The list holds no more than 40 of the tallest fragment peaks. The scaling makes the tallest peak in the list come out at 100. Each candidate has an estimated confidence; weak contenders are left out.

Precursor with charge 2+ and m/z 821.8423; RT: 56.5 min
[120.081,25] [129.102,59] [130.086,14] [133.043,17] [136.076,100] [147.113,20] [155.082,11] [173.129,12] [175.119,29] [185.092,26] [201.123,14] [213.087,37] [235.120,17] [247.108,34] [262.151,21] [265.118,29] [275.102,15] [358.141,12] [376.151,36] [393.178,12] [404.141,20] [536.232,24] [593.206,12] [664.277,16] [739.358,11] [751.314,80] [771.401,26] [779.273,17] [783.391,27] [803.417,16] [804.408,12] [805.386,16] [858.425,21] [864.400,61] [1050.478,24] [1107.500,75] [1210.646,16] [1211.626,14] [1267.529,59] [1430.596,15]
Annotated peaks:
175.119,y1 +R
664.277,y6
751.314,y7 +S
864.400,y8 +L
1050.478,y9 +W
1107.500,y10 +G
1267.529,y11 +C(cam)
1430.596,y12 +Y
213.087,b2 +DP
376.151,b3 +Y
593.206,b5 +C(cam)G
358.141,b3-H2O
185.092,a2
173.129,int. LS-CO
201.123,int. LS
404.141,int. C(cam)GW
133.043,imm. C(cam)
136.076,imm. Y
Match: DPYC(cam)GWLSQGSC(cam)GR
How sure: secure, 99%
Competing matches: none
Modifications: carbamidomethylation on C4 and carbamidomethylation on C12
Elemental formula: C68H99N21O23S2
Theoretical neutral mass: 1641.6664 Da
Error: +2.2 ppm
Intensity explained: 59%
Backbone bonds with an ion: 8 of 13
Taxon: Homo sapiens
Precursor neutral mass: 1641.670 Da
Order not fixed by the main ion series: D1-P2, Q9-G13

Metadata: Species in the dataset: Homo sapiens and Mus musculus. Digestion was done with trypsin. Fragmentation: HCD; instrument: Q Exactive.